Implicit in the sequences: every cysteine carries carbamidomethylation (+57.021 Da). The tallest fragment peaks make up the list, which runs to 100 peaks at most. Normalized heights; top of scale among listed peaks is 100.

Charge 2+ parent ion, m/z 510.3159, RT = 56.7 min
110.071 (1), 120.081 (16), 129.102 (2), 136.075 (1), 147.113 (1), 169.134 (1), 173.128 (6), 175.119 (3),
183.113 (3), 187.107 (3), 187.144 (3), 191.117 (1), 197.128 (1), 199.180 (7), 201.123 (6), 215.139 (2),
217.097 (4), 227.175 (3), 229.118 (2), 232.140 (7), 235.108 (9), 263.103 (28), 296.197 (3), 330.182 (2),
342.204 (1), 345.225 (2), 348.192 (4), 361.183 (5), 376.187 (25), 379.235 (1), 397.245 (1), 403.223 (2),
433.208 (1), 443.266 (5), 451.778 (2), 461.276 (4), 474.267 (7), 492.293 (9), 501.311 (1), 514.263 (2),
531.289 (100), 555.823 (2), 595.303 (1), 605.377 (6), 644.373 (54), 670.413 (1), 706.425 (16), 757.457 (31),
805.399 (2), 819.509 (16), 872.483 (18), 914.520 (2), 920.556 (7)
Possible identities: {"VTLTIFVAR": "high, 99%"}
Modifications: none; Monoisotopic mass: 1018.6175 Da; Error: -0.3 ppm; Backbone bonds with an ion: 7 of 8; Source protein: DNA dC->dU-editing enzyme APOBEC-3G (APOBEC3G, Q9HC16); Stretches of unproven order: V7-A8
Fragment assignments:
120.081 → immonium F
173.128 → a2
175.119 → y1
183.113 → b2-H2O
201.123 → b2
296.197 → b3-H2O
345.225 → y3
397.245 → b4-H2O
451.778 → y8-H2O 2+
461.276 → internal TIFV
492.293 → y4
501.311 → precursor-H2O 2+
605.377 → y5
706.425 → y6
819.509 → y7
920.556 → y8
Looks chimeric with: FDLIGLEGR (2+), giving y2 232.140, b2 263.103, y3 361.183, b3 376.187, y4 474.267, y5 531.289, y6 644.373, y7 757.457, y8 872.483

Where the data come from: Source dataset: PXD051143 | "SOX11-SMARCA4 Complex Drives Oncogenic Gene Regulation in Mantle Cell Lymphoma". Sample source (organism): Homo sapiens. The sample: strain: JVM2; material: nuclear protein extract; genotype: BioID2 only (control); treatment: doxycycline 0.1 ug/mL and biotin 50 uM; time: 24 h; extract: streptavidin pull-down of biotinylated proteins. Proteolysis was carried out with trypsin. Mass spectrometer: Orbitrap Fusion Lumos. Fragmentation method: HCD.